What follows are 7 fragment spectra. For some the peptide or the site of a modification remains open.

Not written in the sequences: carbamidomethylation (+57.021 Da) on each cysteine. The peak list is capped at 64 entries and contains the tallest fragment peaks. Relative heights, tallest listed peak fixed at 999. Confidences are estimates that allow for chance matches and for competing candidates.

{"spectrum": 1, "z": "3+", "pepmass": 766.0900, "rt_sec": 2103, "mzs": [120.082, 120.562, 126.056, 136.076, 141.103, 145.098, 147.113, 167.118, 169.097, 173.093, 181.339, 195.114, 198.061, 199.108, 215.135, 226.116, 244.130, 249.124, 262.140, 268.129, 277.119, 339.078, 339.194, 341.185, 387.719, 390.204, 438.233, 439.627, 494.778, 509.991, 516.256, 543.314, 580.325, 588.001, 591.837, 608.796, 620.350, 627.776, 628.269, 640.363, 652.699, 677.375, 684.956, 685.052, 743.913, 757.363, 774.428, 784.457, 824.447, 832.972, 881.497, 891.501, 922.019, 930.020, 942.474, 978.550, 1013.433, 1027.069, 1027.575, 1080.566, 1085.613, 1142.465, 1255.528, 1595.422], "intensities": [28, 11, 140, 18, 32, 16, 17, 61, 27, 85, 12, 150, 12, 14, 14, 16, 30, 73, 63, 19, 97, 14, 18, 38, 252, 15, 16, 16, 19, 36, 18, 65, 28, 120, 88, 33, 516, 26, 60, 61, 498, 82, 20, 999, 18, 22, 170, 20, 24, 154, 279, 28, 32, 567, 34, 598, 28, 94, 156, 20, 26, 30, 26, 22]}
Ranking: {"TAAPPPPPPSRPSVAVPPPPPNR": "90%"}
Formula: C105H166N30O28
Cleavages seen: 9 of 22
Protein match: Actin nucleation-promoting factor WASL (WASL, O00401)
Protein positions: 319-341
Precursor neutral mass: 2295.248 Da
Matched peaks: y5 (580.325), y6 (677.375), y6^2 (339.194), y7 (774.428), y7^2 (387.719), y16^2 (832.972), y17^2 (881.497), y18^2 (930.020), y19^2 (978.550), y20^2 (1027.069), y20^3 (685.052), b2 (173.093), b3 (244.130), b4 (341.185), b5 (438.233), y16-NH3^2 (824.447), b3-H2O (226.116), a2 (145.098), y20^2 isotope (1027.575)

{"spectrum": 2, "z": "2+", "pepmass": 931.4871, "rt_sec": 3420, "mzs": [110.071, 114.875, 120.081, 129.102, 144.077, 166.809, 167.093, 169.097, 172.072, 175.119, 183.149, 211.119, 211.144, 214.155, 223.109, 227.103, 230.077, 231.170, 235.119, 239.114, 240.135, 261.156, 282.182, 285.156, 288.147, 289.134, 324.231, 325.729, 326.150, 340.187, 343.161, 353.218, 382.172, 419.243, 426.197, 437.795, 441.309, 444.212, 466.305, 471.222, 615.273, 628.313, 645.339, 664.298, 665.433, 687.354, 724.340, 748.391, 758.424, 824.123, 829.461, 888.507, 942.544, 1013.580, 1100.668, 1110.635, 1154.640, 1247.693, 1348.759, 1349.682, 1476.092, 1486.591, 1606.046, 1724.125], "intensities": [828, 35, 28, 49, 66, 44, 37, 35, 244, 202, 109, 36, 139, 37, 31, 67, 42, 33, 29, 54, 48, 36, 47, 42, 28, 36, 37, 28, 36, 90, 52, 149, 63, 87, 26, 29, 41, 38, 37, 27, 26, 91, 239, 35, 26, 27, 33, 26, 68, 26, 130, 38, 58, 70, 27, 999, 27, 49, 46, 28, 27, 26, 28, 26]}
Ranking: {"[Carbamyl]-QLNDTHPALAIPELMR": "99%"}
Formula: C80H132N24O25S
Cleavages seen: 11 of 15
Protein match: Glycogen phosphorylase, liver form (PYGL, P06737)
Protein positions: 337-352
Precursor neutral mass: 1860.960 Da
Matched peaks: y1 (175.119), y3 (419.243), y5 (645.339), y6 (758.424), y7 (829.461), y8 (942.544), y9 (1013.580), y10 (1110.635), y11 (1247.693), b1 (172.072), b2 (285.156), b5 (615.273), y2-H2O (288.147), y2-NH3 (289.134), y5-NH3 (628.313), b3-NH3 (382.172), a1 (144.077), PA internal (169.097), IP-CO internal (183.149), TH-CO internal (211.119), IP internal (211.144), PE internal (227.103), ND internal (230.077), HP internal (235.119), TH internal (239.114), PAL internal (282.182), IPE internal (340.187), LND internal (343.161), PALA internal (353.218), LNDT internal (444.212), PALAI internal (466.305), H immonium (110.071)

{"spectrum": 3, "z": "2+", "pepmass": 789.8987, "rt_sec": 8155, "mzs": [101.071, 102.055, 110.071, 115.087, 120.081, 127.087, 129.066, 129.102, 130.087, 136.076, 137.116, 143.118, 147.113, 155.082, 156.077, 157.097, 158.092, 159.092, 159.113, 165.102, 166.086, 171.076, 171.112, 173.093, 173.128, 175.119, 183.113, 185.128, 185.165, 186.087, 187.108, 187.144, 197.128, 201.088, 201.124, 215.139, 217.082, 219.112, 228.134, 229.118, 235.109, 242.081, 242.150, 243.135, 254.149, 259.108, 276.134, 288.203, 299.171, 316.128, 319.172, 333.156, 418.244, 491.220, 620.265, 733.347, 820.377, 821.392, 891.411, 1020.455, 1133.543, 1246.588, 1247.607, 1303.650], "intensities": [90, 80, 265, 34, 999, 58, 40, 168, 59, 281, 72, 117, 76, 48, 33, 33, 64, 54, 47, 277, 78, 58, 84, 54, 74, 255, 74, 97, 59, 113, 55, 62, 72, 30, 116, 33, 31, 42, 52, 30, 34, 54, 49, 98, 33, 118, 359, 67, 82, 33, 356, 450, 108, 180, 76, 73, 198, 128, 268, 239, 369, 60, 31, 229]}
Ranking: {"FQGILEASLEGDSGR": "99%"}
Formula: C67H107N19O25
Cleavages seen: 11 of 14
Protein match: Fatty acid synthase (FASN, P49327)
Protein positions: 1005-1019
Precursor neutral mass: 1577.783 Da
Matched peaks: y1 (175.119), y3 (319.172), y5 (491.220), y6 (620.265), y7 (733.347), y8 (820.377), y9 (891.411), y10 (1020.455), y11 (1133.543), y13 (1303.650), b2 (276.134), b3 (333.156), y1-NH3 (158.092), b2-NH3 (259.108), b3-NH3 (316.128), GI-CO internal (143.118), GI internal (171.112), EA-CO internal (173.093), SL-CO internal (173.128), SL-H2O internal (183.113), QG internal (186.087), EA internal (201.088), SL internal (201.124), LE-CO internal (215.139), LE internal (243.135), QGI internal (299.171), Q immonium (101.071), E immonium (102.055), F immonium (120.081)

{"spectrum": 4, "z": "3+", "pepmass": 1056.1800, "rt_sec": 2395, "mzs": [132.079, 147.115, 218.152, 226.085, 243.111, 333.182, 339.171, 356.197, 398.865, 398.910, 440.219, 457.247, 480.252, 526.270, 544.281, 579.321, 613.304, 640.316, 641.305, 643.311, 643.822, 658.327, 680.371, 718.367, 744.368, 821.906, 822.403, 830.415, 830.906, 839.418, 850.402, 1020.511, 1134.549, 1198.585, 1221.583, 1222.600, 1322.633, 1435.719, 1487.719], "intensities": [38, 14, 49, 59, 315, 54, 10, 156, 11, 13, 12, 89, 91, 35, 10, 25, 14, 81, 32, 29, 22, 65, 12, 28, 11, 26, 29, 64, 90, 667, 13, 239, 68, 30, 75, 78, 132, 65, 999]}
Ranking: {"AFTDTERLIGDAAKNQVAMNPQN[Deamidated]TVFDAK": "55%", "AFTDTERLIGDAAKNQVAMNPQ[Deamidated]NTVFDAK": "30%"}
Protein match: Heat shock 70 kDa protein 1-like (HSPA1L, P34931)
Protein positions: 45-73
Precursor neutral mass: 3165.518 Da
Matched peaks (best match): y1 (147.115), y2 (218.152), y3 (333.182), y4 (480.252), y5 (579.321), y6 (680.371), y9 (1020.511), y10 (1134.549), y13 (1435.719), y15^2 (839.418), b10-NH3^2 (544.281)

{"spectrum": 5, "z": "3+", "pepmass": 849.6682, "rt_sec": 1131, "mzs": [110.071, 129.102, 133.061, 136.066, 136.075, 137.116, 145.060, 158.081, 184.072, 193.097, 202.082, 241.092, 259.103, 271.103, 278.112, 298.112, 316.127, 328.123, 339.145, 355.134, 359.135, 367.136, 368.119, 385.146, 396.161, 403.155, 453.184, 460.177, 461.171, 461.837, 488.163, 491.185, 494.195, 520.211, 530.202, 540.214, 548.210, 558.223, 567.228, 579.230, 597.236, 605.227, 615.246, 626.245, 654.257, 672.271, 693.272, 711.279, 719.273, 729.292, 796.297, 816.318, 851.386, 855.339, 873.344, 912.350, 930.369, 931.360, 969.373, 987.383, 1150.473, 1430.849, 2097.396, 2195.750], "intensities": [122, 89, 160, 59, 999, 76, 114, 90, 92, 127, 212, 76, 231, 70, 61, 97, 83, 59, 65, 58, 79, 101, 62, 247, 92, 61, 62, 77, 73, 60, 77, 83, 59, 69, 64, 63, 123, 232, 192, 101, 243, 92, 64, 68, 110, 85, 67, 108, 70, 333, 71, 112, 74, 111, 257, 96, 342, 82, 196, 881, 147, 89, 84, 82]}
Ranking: {"GGSGGSYGGGSGSGGGSGGGYGGGSGGGHSGGSGG": "90%"}
Formula: C96H139N37O46
Cleavages seen: 13 of 34
Protein match: Keratin, type I cytoskeletal 9 (KRT9, P35527)
Protein positions: 514-548
Precursor neutral mass: 2545.983 Da
Matched peaks: y2 (133.061), y7 (558.223), y8 (615.246), y9 (672.271), y10 (729.292), y11 (816.318), y12 (873.344), y13 (930.369), y14 (987.383), y14^2 (494.195), b3 (202.082), b4 (259.103), b5 (316.127), b6 (403.155), y7-H2O (540.214), y8-H2O (597.236), y9-H2O (654.257), y10-H2O (711.279), y12-H2O (855.339), y13-H2O (912.350), y14-H2O (969.373), b3-H2O (184.072), b4-H2O (241.092), b5-H2O (298.112), b6-H2O (385.146), b7-H2O (548.210), b8-H2O (605.227), b10-H2O (719.273), GS internal (145.060), YGG internal (278.112), H immonium (110.071), Y immonium (136.075)

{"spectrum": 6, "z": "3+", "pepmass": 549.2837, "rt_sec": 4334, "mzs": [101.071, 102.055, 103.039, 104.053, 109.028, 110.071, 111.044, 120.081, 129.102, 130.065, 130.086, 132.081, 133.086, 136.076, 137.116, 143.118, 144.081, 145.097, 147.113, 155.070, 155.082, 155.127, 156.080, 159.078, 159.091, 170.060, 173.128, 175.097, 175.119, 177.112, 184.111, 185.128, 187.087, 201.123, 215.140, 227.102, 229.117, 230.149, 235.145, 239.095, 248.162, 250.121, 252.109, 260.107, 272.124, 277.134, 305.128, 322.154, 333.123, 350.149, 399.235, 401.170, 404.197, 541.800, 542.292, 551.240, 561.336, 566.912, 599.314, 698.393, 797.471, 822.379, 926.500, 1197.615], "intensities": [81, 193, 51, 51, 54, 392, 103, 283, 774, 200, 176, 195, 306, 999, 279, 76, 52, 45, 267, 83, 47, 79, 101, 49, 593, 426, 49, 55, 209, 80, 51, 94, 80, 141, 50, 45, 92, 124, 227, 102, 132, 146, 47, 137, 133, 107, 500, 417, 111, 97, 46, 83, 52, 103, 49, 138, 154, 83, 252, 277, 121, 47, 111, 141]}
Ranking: {"WYVDGVEVHNAKTK": "99%"}
Formula: C75H112N20O22
Cleavages seen: 9 of 13
Precursor neutral mass: 1644.829 Da
Matched peaks: y1 (147.113), y2 (248.162), y5 (561.336), y6 (698.393), y7^2 (399.235), y8 (926.500), y10^2 (541.800), y11 (1197.615), y11^2 (599.314), b2 (350.149), y1-H2O (129.102), y1-NH3 (130.086), y2-H2O (230.149), a2 (322.154), VE-CO internal (201.123), VE internal (229.117), HN internal (252.109), VDG internal (272.124), E immonium (102.055), H immonium (110.071), Y immonium (136.076), W immonium (159.091)

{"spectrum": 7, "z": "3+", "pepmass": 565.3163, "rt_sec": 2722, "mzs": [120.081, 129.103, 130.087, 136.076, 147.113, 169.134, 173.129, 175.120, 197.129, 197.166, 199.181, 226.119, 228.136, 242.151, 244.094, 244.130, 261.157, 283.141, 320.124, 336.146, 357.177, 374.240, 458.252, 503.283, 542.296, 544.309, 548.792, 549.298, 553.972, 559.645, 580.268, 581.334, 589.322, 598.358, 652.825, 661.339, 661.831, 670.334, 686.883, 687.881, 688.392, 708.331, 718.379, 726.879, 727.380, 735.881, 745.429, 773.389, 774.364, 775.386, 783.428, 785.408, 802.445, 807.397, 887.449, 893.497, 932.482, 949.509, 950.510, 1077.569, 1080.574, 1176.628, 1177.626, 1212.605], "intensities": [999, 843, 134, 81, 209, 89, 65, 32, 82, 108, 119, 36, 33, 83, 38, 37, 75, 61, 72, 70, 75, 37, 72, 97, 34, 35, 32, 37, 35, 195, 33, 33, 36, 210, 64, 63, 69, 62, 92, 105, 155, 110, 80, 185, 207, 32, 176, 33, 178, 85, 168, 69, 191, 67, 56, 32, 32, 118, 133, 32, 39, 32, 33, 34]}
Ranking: {"KLLQDFFNGKELNK": "99%"}
Formula: C78H124N20O22
Cleavages seen: 11 of 13
Precursor neutral mass: 1692.927 Da
Matched peaks: y1 (147.113), y2 (261.157), y3 (374.240), y4 (503.283), y6 (688.392), y7 (802.445), y8 (949.509), y9^2 (548.792), y11^2 (670.334), y12^2 (726.879), y13^2 (783.428), b5 (598.358), b6 (745.429), y1-H2O (129.103), y1-NH3 (130.087), y2-NH3 (244.130), y7-NH3 (785.408), y8-NH3 (932.482), y11-H2O^2 (661.339), y11-NH3^2 (661.831), b3-H2O^2 (169.134), b5-NH3 (581.334), parent-NH3^3 (559.645), LN internal (228.136), LQ internal (242.151), QD internal (244.094), LQD internal (357.177), F immonium (120.081), y9^2 isotope (549.298), y12^2 isotope (727.380), y8 isotope (950.510)

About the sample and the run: The biological material was derived from Homo sapiens. The method of fragmentation was HCD.